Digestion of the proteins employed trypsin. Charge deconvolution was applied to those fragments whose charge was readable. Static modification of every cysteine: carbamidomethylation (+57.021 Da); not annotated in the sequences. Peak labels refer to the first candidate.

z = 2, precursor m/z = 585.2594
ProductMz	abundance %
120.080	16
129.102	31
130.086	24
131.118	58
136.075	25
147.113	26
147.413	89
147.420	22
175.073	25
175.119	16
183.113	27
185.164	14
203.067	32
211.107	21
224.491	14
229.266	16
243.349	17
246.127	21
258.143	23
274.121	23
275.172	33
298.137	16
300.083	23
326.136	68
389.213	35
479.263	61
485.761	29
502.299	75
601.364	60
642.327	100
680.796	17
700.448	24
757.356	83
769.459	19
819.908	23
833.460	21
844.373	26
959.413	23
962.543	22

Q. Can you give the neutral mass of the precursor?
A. Applying (m/z − 1.00728) × 2 yields 1168.504 Da.

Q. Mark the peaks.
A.
147.113  y1
275.172  y2
479.263  y4
642.327  y5
757.356  y6
959.413  y8
211.107  b2
326.136  b3
129.102  y1-H2O
130.086  y1-NH3
258.143  y2-NH3
183.113  a2
298.137  a3
175.073  int. DS-CO
203.067  int. DS
120.080  immonium F
136.075  immonium Y

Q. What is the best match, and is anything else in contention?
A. [Gln->pyro-Glu]-QVDSDYGFQK (confidence 99%)

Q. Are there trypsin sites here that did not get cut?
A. No, none.

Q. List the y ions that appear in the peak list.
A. y1, y2, y4, y5, y6 and y8.

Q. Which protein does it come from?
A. protein-tyrosine-phosphatase (LOC118280661, A0A9R0DZH3, Spodoptera frugiperda), residues 865 to 874 (other genes whose proteins hold it: 2).

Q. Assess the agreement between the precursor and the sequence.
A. With a calculated m/z of 585.2591, the error comes to +0.5 ppm.